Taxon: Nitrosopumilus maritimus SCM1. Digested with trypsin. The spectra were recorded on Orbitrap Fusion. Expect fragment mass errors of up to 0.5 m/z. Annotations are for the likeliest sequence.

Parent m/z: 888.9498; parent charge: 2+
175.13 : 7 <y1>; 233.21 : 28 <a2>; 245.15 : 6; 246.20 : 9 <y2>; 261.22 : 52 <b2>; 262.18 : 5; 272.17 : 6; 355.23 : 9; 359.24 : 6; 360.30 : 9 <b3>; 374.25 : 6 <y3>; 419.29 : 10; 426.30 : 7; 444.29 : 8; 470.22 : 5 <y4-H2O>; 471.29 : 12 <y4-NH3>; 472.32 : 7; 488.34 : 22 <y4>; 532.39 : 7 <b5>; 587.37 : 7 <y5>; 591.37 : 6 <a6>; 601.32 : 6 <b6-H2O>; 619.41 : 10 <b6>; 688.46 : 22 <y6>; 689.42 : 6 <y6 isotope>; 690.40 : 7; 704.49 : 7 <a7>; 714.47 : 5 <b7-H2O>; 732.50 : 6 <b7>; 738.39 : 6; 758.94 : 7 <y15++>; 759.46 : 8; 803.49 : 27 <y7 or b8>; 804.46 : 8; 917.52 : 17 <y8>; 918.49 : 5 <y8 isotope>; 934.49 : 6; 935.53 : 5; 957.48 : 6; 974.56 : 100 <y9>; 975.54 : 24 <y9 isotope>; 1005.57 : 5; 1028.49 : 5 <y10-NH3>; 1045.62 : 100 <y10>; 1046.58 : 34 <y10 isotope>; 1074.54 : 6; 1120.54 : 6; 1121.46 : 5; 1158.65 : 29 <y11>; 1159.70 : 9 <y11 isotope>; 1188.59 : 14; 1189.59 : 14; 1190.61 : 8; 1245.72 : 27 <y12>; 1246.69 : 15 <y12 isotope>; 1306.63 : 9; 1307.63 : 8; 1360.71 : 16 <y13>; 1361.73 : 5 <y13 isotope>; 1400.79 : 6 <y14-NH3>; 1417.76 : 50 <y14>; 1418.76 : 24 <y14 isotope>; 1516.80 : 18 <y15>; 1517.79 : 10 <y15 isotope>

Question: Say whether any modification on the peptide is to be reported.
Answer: Negative.

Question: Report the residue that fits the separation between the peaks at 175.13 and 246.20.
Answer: Delta = 71.07; match: alanine (A) (residue mass 71.04).

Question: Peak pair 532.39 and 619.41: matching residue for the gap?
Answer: Here the gap is 87.02, a match for serine (S) with its residue mass of 87.03.

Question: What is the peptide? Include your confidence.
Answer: {"IFVGDSLAGNDTVNQAR": 0.99}

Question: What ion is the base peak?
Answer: That's y10 at m/z 1045.62, in other words the last 10 residues (AGNDTVNQAR), charge 1+.

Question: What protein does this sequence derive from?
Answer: Signal recognition particle receptor FtsY (ftsY, A9A593), residues 222 to 238.

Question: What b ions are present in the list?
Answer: b2, b3, b5, b6 and b7.

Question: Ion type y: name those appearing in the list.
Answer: y1, y2, y3, y4, y5, y6, y8, y9, y10, y11, y12, y13, y14 and y15.